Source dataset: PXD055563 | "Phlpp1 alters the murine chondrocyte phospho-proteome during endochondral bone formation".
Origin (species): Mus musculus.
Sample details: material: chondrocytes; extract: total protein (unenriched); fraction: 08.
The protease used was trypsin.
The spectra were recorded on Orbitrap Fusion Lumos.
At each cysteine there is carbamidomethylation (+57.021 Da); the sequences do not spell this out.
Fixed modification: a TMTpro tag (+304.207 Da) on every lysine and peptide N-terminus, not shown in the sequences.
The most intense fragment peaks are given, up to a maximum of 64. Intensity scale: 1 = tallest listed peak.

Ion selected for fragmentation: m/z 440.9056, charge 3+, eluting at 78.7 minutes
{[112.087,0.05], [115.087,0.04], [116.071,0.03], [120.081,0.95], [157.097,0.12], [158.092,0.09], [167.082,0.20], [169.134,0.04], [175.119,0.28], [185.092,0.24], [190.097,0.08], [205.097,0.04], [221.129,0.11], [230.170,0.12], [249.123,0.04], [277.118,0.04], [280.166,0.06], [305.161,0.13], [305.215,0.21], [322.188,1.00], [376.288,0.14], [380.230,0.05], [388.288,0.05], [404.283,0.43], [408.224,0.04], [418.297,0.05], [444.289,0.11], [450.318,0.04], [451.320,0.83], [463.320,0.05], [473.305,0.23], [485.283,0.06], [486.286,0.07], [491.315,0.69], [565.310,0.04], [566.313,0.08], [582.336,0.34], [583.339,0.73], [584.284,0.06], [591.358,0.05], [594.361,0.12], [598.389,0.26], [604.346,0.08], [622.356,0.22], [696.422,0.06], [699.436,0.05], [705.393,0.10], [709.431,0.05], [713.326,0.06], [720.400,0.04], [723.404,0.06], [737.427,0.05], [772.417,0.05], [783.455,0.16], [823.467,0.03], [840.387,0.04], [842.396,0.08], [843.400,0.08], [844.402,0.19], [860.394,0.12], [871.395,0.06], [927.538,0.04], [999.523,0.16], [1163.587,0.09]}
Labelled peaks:
| m/z | ion |
|---|---|
| 175.119 | y1+ +R |
| 322.188 | y2+ +F |
| 584.284 | y4+ +FD |
| 713.326 | y5+ +E |
| 860.394 | y6+ +F |
| 737.427 | b3+ +RFE |
| 999.523 | b5+ +FD |
| 158.092 | y1-NH3+ |
| 305.161 | y2-NH3+ |
| 591.358 | b2-NH3+ |
| 720.400 | b3-NH3+ |
| 709.431 | a3+ |
| 112.087 | imm(R-NH3) |
| 120.081 | imm(F) |
| 305.215 | cleaved tag |
Proposed peptide: RFEFDFR
How sure: confident
Runners-up: none close
Modifications: only the fixed ones
Precursor error: +0.2 ppm
Intensity explained: 32%
Backbone bonds with an ion: 5 of 6
Protein match: GRB10-interacting GYF protein 2 (Gigyf2, Q6Y7W8)
Location: 255-261
Observed mass: 1319.695 Da